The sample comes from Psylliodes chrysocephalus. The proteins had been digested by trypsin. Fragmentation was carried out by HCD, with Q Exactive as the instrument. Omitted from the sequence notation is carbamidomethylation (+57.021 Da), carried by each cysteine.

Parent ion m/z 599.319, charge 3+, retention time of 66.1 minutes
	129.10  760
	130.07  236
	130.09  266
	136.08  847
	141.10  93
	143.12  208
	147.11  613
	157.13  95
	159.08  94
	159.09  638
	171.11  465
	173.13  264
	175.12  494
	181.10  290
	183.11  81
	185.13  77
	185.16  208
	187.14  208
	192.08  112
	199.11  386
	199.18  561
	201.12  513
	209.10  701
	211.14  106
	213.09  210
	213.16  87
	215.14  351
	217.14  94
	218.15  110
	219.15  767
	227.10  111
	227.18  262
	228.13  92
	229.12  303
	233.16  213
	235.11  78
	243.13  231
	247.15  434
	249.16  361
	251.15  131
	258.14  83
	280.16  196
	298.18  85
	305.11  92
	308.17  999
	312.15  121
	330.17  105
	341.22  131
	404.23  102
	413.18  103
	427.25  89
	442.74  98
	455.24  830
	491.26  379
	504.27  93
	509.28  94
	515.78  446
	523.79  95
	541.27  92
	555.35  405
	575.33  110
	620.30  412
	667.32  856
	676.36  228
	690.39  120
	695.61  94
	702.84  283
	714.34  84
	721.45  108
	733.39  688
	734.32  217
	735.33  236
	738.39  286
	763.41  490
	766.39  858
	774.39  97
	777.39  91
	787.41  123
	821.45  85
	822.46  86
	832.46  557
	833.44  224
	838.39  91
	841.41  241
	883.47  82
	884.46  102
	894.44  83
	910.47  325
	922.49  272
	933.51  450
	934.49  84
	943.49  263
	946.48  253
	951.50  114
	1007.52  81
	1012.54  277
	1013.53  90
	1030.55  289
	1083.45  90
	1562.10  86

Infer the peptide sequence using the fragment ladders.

The 3+ precursor at m/z 599.319 corresponds to a neutral mass of 1794.935 Da.

y series, C-terminal end first, starting from the mass of water plus a proton (19.018):
y1 147.11: +128.09 = K
y2 218.15: +71.04 = A
y3 404.23: +186.08 = W
y4 491.26: +87.03 = S
y5 620.30: +129.04 = E
y6 733.39: +113.09 = L/I
y7 832.46: +99.07 = V
y8 933.51: +101.05 = T
y9 1030.55: +97.04 = P
Between the last y ion and the whole peptide (MH+): 765.39 = a gap of unknown composition

We read the b series from the N-terminus, starting from a proton (1.007):
b2 209.10: +208.09 = a gap that could be A + H
b3 308.17: +99.07 = V
b4 455.24: +147.07 = F
b6 667.32: +212.08 = a gap that could be D + P
b7 766.39: +99.07 = V

Putting the steps together: <208.09>VF<212.08>VPTVLESWAK. This is not a full sequence. Read L as L or I.

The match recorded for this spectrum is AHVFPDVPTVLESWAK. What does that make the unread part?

Gap 208.09 -> AH (208.096)
Gap 212.08 -> PD (212.080)
Whole peptide: calculated 1794.930 Da, measured 1794.935.

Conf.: 99%
Peak assignments:
129.10 y(1)-H2O
130.09 y(1)-NH3
147.11 y(1)
159.09 imm W
201.12 y(2)-NH3
209.10 b(2)
218.15 y(2)
280.16 internal VPT-H2O
298.18 internal VPT
308.17 b(3)
312.15 internal PDV
330.17 internal LES
404.23 y(3)
427.25 a(4)
455.24 b(4)
491.26 y(4)
515.78 y(9)(2+)
620.30 y(5)
667.32 b(6)
733.39 y(6)
738.39 a(7)
766.39 b(7)
832.46 y(7)
933.51 y(8)
946.48 b(9)-H2O
1012.54 y(9)-H2O
1013.53 y(9)-NH3
1030.55 y(9)